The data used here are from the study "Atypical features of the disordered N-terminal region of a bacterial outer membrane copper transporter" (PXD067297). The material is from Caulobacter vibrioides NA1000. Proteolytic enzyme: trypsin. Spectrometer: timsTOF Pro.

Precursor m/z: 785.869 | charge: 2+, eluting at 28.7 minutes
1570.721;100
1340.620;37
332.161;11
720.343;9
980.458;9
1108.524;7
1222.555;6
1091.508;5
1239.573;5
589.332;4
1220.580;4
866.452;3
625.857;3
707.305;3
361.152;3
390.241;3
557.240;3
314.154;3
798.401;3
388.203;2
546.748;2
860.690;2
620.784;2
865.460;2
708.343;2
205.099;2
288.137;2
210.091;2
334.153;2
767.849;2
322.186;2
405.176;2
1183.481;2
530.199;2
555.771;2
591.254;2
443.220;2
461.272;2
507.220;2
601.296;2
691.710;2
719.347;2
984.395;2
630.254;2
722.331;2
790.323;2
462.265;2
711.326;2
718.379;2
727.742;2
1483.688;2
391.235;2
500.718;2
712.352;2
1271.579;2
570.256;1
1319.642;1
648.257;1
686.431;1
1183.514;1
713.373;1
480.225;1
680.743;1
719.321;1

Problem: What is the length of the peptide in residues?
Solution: 13 residues.

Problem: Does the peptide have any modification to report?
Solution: The answer is no.

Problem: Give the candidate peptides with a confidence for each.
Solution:
  MVTMQDFEQAKDK 99%

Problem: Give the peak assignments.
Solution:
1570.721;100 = precursor
1340.620;37 = y11
332.161;11 = b3
720.343;9 = y12++
980.458;9 = y8
1108.524;7 = y9
1222.555;6 = y10-NH3
1091.508;5 = y9-NH3
1239.573;5 = y10
589.332;4 = y5
1220.580;4 = ?
866.452;3 = ?
625.857;3 = ?
707.305;3 = ?
361.152;3 = internal-TMQ
390.241;3 = y3
557.240;3 = ?
314.154;3 = b3-H2O
798.401;3 = ?
388.203;2 = ?
546.748;2 = ?
860.690;2 = ?
620.784;2 = ?
865.460;2 = ?
708.343;2 = ?
205.099;2 = ?
288.137;2 = ?
210.091;2 = ?
334.153;2 = ?
767.849;2 = ?
322.186;2 = ?
405.176;2 = internal-FEQ
1183.481;2 = ?
530.199;2 = ?
555.771;2 = ?
591.254;2 = b5
443.220;2 = ?
461.272;2 = y4
507.220;2 = ?
601.296;2 = ?
691.710;2 = ?
719.347;2 = ?
984.395;2 = ?
630.254;2 = ?
722.331;2 = ?
790.323;2 = ?
462.265;2 = ?
711.326;2 = ?
718.379;2 = y6
727.742;2 = ?
1483.688;2 = ?
391.235;2 = ?
500.718;2 = ?
712.352;2 = ?
1271.579;2 = ?
570.256;1 = ?
1319.642;1 = ?
648.257;1 = ?
686.431;1 = ?
1183.514;1 = ?
713.373;1 = ?
480.225;1 = ?
680.743;1 = ?
719.321;1 = ?

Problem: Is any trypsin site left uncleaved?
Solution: Yes, 1: after K11.

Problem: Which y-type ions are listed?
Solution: y3, y4, y5, y6, y8, y9, y10, y11 and y12.

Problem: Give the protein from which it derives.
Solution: ATP-dependent zinc metalloprotease FtsH (ftsH, B8H444), residues 378 to 390.